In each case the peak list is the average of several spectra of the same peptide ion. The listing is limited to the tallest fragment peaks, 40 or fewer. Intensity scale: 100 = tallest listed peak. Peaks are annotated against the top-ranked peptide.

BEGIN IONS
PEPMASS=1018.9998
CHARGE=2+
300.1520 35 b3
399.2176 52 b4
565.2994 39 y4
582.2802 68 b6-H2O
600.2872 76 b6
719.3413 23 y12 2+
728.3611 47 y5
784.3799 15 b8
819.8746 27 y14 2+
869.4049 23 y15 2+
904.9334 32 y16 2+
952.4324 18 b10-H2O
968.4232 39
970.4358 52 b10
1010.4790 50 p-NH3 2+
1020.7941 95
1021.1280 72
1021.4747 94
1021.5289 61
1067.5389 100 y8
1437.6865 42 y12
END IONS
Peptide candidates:
1. EVAVSNPSGEPELYQVYR (99%)
Elemental formula: C90H137N23O31; Order not fixed by the main ion series: E1-V2, S5-N6, P7-S8, G9-E10, P11-L13, Q15-R18

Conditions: Origin (species): Zea mays. The peptide ions were fragmented by CID.